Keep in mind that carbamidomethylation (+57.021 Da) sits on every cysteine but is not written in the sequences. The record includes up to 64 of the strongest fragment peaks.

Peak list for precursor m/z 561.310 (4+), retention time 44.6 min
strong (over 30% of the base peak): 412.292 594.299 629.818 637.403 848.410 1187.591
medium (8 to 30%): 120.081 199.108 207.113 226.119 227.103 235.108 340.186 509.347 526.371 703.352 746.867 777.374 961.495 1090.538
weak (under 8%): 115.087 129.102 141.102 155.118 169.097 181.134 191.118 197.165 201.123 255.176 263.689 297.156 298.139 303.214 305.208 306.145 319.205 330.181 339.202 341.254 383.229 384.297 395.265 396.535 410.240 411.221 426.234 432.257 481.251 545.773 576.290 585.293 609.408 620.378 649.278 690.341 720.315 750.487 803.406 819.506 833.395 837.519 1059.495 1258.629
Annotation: immonium F at 120.08; y(1)-H2O at 129.10; internal AP-CO at 141.10; internal AP at 169.10; internal PE-CO at 199.11; internal IS at 201.12; internal SF-CO at 207.11; internal PQ at 226.12; internal PE at 227.10; internal SF at 235.11; b(5)(2+) at 255.18; internal APQ at 297.16; internal APE at 298.14; y(2) at 303.21; internal SFA at 306.15; b(6)(2+) at 319.21; internal PQI at 339.20; internal PEI at 340.19; b(3) at 341.25; a(4) at 384.30; b(4)-NH3 at 395.27; y(10)(3+) at 396.54; internal LAPQ at 410.24; internal APEI at 411.22; b(4) at 412.29; internal PQIS at 426.23; y(3) at 432.26; y(8)(2+) at 481.25; b(5) at 509.35; y(9)(2+) at 545.77; y(10)-H2O(2+) at 585.29; y(10)(2+) at 594.30; a(6) at 609.41; b(6)-NH3 at 620.38; y(11)(2+) at 629.82; b(6) at 637.40; y(5) at 690.34; y(12)(2+) at 703.35; y(13)(2+) at 746.87; b(7) at 750.49; y(6) at 777.37; y(14)(2+) at 803.41; b(8)-H2O at 819.51; b(8) at 837.52; y(7) at 848.41; y(8) at 961.50; y(9) at 1090.54; y(10) at 1187.59; y(11) at 1258.63
ID: KVLAPQISFAPEIASEEERK, 99%
Modifications: none; Elemental formula: C100H164N26O32; Explained intensity: 91%; Protein match: Ribosyldihydronicotinamide dehydrogenase [quinone] (NQO2, P16083); Residues: 183-202; Observed mass: 2241.211 Da

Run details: The sample material stems from Homo sapiens. Tandem mass spectra were obtained by HCD.